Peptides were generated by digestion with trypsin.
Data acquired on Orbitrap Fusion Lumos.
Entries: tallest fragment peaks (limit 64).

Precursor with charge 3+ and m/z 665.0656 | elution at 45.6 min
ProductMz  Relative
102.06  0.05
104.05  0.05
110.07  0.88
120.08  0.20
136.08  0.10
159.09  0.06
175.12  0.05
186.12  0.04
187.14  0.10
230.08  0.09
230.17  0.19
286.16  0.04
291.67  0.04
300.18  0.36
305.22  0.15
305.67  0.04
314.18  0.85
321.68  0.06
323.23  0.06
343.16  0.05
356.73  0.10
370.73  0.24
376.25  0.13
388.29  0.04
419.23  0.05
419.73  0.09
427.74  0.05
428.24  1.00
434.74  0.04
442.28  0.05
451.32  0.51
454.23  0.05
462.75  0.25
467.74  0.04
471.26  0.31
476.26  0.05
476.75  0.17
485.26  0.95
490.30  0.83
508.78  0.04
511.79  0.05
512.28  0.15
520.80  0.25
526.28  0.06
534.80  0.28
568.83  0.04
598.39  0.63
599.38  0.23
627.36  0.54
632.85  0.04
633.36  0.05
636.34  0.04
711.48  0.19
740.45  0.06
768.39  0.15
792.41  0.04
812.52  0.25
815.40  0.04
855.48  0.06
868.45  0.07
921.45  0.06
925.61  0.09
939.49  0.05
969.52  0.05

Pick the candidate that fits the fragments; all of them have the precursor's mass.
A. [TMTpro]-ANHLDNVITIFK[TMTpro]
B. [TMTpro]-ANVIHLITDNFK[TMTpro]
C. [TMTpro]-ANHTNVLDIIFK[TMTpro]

It is A, [TMTpro]-ANHLDNVITIFK[TMTpro].

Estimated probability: 0.99
Fragment ions: 451.32 -> y1, 598.39 -> y2, 711.48 -> y3, 812.52 -> y4, 925.61 -> y5, 376.25 -> b1, 490.30 -> b2, 627.36 -> b3, 314.18 -> b3(2+), 740.45 -> b4, 370.73 -> b4(2+), 855.48 -> b5, 428.24 -> b5(2+), 969.52 -> b6, 485.26 -> b6(2+), 534.80 -> b7(2+), 305.67 -> b3-NH3(2+), 419.23 -> b5-H2O(2+), 419.73 -> b5-NH3(2+), 476.26 -> b6-H2O(2+), 476.75 -> b6-NH3(2+), 526.28 -> b7-NH3(2+), 632.85 -> b9-H2O(2+), 230.08 -> internal-DN, 343.16 -> internal-LDN, 110.07 -> immonium H, 120.08 -> immonium F, 305.22 -> cleaved tag, 633.36 -> b9-H2O(2+) 13C